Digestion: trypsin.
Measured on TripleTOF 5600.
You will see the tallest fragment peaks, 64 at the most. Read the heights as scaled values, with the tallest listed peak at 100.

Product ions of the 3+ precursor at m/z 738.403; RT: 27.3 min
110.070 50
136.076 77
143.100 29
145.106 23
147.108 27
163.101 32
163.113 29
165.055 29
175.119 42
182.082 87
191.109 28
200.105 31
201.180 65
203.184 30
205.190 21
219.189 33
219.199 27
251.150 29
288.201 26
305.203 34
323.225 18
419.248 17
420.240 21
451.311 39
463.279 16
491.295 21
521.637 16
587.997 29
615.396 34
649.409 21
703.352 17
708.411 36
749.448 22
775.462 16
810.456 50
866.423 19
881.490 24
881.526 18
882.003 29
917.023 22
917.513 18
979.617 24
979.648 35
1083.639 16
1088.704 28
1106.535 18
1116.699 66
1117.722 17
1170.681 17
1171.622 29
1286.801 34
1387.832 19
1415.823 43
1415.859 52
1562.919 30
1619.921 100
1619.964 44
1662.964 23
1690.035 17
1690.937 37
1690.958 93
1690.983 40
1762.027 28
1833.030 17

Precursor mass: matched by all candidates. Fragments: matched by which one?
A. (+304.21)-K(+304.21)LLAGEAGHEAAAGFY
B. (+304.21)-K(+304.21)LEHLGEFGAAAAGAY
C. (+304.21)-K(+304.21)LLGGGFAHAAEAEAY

Option B.

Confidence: very high, 99%
Peaks accounted for: {"110.070": "Imm-H", "136.076": "Imm-Y", "182.082": "y1", "200.105": "GAA internal", "615.396": "b5++", "810.456": "b9++", "881.526": "b11++", "917.023": "b12++", "979.648": "b3", "1088.704": "a4", "1116.699": "b4", "1286.801": "b6", "1415.859": "b7", "1562.919": "b8", "1619.921": "b9", "1690.983": "b10", "1762.027": "b11", "1833.030": "b12"}